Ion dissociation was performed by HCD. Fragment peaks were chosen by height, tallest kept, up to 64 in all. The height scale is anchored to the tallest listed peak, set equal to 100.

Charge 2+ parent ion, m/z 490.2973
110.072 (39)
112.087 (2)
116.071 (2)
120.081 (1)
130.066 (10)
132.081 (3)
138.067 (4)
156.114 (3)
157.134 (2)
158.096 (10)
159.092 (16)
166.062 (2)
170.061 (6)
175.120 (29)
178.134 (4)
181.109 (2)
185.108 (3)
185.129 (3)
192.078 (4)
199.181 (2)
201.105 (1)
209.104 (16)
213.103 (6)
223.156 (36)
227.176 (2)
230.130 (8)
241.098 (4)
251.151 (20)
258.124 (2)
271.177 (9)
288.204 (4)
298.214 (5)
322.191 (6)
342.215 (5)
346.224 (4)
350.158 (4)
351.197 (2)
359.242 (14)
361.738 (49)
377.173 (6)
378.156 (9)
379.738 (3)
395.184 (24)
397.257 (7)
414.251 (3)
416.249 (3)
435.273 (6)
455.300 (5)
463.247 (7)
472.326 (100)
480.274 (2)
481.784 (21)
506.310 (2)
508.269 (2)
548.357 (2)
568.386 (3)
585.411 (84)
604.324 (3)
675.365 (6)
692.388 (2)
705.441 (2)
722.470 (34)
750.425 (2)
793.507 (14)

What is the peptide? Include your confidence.
WAHILALR (99%)

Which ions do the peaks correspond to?
y(1) at 175.120; y(2) at 288.204; y(3) at 359.242; y(4) at 472.326; y(5) at 585.411; y(6) at 722.470; y(6)^2 at 361.738; y(7) at 793.507; y(7)^2 at 397.257; b(2) at 258.124; b(3) at 395.184; b(4) at 508.269; b(6) at 692.388; y(2)-NH3 at 271.177; y(3)-NH3 at 342.215; y(4)-NH3 at 455.300; y(5)-NH3 at 568.386; y(6)-NH3 at 705.441; b(3)-H2O at 377.173; a(2) at 230.130; a(4) at 480.274; precursor-NH3^2 at 481.784; LA-CO internal at 157.134; AH-CO internal at 181.109; LA internal at 185.129; IL-CO internal at 199.181; AH internal at 209.104; HI-CO internal at 223.156; IL internal at 227.176; HI internal at 251.151; ILA internal at 298.214; AHI internal at 322.191; AHIL internal at 435.273; Imm-H at 110.072; Imm-R-NH3 at 112.087; Imm-W at 159.092

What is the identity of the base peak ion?
The peak at m/z 472.326 belongs to y(4), i.e. the last 4 residues (LALR), charge 1+.

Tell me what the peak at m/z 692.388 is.
The annotation at m/z 692.388 is b(6), which stands for the first 6 residues (WAHILA), charge 1+.

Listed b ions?
b2, b3, b4 and b6.